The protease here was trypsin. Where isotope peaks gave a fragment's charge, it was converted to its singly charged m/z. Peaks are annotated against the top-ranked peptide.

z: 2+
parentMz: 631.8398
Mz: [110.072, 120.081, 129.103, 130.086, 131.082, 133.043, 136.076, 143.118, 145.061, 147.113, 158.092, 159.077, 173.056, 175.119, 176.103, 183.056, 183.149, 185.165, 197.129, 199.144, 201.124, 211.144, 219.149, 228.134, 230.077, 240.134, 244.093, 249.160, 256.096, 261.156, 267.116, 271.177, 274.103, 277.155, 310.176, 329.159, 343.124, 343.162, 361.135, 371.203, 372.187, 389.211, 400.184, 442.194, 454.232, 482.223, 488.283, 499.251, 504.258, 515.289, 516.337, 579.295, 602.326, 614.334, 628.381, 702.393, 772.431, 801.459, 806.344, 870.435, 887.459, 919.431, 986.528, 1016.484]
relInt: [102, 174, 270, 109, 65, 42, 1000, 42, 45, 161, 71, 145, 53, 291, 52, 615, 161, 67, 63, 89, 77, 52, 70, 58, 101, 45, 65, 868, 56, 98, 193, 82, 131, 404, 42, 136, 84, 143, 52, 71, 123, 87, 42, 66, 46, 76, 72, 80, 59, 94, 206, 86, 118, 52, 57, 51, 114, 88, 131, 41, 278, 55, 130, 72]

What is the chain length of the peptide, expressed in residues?
11 residues long.

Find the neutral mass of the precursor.
It is 1261.665 Da, since (m/z − 1.00728) × 2 gives that value.

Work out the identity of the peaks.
{"147.113": "y1+ +K", "261.156": "y2+ +N", "389.211": "y3+ +Q", "488.283": "y4+ +V", "602.326": "y5+ +N", "772.431": "y7+ +GL", "887.459": "y8+ +N[Deamidated]", "986.528": "y9+ +V", "277.155": "b2+ +YL", "129.103": "y1-H2O+", "130.086": "y1-NH3+", "371.203": "y3-H2O+", "372.187": "y3-NH3+", "870.435": "y8-NH3+", "249.160": "a2+", "145.061": "internal N[Deamidated]G-CO", "173.056": "internal N[Deamidated]G", "228.134": "internal LN", "400.184": "internal N[Deamidated]GLN", "136.076": "imm Y"}

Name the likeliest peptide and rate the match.
YLVN[Deamidated]GLNVQNK - 98%

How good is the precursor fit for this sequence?
From the calculated m/z, 631.8406, an error of -1.3 ppm follows.

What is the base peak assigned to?
m/z 136.076 is identified as imm Y, representing the immonium ion of tyrosine.

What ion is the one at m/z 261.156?
The ion y2+ accounts for m/z 261.156: the last 2 residues (NK), charge 1+.